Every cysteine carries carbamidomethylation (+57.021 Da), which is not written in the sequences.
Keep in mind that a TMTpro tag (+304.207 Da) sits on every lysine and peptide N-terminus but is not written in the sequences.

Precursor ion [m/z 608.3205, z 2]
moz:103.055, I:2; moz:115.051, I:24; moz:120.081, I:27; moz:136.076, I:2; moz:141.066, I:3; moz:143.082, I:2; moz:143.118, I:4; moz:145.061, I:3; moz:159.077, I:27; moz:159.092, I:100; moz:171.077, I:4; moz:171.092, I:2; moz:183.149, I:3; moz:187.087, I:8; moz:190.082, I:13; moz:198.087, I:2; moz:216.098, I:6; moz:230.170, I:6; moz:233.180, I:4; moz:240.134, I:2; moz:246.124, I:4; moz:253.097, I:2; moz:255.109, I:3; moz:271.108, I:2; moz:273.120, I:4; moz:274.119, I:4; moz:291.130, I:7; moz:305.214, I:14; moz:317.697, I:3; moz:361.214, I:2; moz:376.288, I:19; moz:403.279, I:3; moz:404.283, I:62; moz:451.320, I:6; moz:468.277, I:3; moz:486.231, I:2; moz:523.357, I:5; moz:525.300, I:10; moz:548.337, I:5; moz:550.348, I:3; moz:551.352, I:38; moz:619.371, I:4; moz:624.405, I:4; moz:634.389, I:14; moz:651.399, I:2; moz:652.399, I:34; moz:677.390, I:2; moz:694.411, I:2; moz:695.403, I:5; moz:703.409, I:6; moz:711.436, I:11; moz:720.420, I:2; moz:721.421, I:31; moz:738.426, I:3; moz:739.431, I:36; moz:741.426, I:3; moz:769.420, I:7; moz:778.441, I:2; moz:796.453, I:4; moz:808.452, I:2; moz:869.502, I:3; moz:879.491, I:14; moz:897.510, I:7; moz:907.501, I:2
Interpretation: VFTSWTGGG
Est. probability: 0.99
Modified residues: only the fixed ones
Formula: C50[13C]7H83N11[15N]2O16
Mass error: +0.7 ppm
Share of listed intensity explained: 76%
Backbone bonds with an ion: 6 of 8
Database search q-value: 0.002
Order taken from the database: none
What each peak is:
moz:103.055, I:2, id:n/a; moz:115.051, I:24, id:y2-H2O; moz:120.081, I:27, id:F immonium; moz:136.076, I:2, id:n/a; moz:141.066, I:3, id:internal TG-H2O; moz:143.082, I:2, id:n/a; moz:143.118, I:4, id:n/a; moz:145.061, I:3, id:n/a; moz:159.077, I:27, id:internal TG; moz:159.092, I:100, id:W immonium; moz:171.077, I:4, id:n/a; moz:171.092, I:2, id:n/a; moz:183.149, I:3, id:n/a; moz:187.087, I:8, id:n/a; moz:190.082, I:13, id:y3; moz:198.087, I:2, id:internal TGG-H2O; moz:216.098, I:6, id:internal TGG; moz:230.170, I:6, id:n/a; moz:233.180, I:4, id:n/a; moz:240.134, I:2, id:n/a; moz:246.124, I:4, id:internal SW-CO; moz:253.097, I:2, id:n/a; moz:255.109, I:3, id:n/a; moz:271.108, I:2, id:n/a; moz:273.120, I:4, id:y4-H2O; moz:274.119, I:4, id:internal SW; moz:291.130, I:7, id:y4; moz:305.214, I:14, id:cleaved tag; moz:317.697, I:3, id:n/a; moz:361.214, I:2, id:n/a; moz:376.288, I:19, id:a1; moz:403.279, I:3, id:n/a; moz:404.283, I:62, id:b1; moz:451.320, I:6, id:n/a; moz:468.277, I:3, id:n/a; moz:486.231, I:2, id:n/a; moz:523.357, I:5, id:a2; moz:525.300, I:10, id:n/a; moz:548.337, I:5, id:n/a; moz:550.348, I:3, id:n/a; moz:551.352, I:38, id:b2; moz:619.371, I:4, id:n/a; moz:624.405, I:4, id:a3; moz:634.389, I:14, id:b3-H2O; moz:651.399, I:2, id:n/a; moz:652.399, I:34, id:b3; moz:677.390, I:2, id:n/a; moz:694.411, I:2, id:n/a; moz:695.403, I:5, id:n/a; moz:703.409, I:6, id:n/a; moz:711.436, I:11, id:a4; moz:720.420, I:2, id:n/a; moz:721.421, I:31, id:b4-H2O; moz:738.426, I:3, id:n/a; moz:739.431, I:36, id:b4; moz:741.426, I:3, id:n/a; moz:769.420, I:7, id:n/a; moz:778.441, I:2, id:n/a; moz:796.453, I:4, id:n/a; moz:808.452, I:2, id:n/a; moz:869.502, I:3, id:n/a; moz:879.491, I:14, id:n/a; moz:897.510, I:7, id:n/a; moz:907.501, I:2, id:b5-H2O

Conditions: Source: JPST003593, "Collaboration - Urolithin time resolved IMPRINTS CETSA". The sample was taken from Homo sapiens. Experimental condition: strain: HEK293; material: cells; fraction: 18. The peptides result from digestion with trypsin. Instrument used: Q Exactive. Fragmentation used: HCD.